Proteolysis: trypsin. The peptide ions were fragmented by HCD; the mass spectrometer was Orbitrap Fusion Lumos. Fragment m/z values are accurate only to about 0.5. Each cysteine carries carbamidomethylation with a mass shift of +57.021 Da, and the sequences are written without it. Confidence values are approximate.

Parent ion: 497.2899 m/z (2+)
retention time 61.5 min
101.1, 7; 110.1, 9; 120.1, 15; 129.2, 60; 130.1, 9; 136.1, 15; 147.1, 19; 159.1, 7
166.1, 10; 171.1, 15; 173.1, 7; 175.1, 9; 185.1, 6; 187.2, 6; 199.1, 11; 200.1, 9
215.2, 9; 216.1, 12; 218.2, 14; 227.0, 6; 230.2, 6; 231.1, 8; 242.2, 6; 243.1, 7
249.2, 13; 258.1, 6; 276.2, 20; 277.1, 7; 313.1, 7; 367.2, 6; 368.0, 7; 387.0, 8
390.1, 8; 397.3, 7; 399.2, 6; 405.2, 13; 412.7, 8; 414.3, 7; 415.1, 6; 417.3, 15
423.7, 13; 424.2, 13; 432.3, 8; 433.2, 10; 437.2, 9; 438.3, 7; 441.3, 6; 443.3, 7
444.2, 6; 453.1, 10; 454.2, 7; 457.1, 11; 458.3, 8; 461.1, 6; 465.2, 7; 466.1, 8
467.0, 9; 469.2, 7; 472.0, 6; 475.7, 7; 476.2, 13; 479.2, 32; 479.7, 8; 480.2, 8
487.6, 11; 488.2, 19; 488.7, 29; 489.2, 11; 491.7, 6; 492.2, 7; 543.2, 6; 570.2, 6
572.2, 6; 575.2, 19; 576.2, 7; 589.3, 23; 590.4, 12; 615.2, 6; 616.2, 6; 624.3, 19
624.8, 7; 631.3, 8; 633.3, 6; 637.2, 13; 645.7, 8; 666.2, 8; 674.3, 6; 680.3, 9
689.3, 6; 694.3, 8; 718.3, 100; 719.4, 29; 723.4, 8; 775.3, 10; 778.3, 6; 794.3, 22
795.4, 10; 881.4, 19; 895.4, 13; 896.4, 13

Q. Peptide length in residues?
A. Residue count: 8.

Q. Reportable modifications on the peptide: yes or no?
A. None.

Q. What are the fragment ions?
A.
147.1	y1
631.3	y5
718.3	y6
423.7	y7^2+
476.2	b4
129.2	y1-H2O
572.2	b5-H2O
276.2	y2 or b2
488.2	prec-H2O^2+
719.4	y6 isotope

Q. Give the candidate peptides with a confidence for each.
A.
- FKSINKEK - 95%

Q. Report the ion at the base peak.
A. m/z 718.3 corresponds to y6, i.e. the last 6 residues (SINKEK), charge 1+.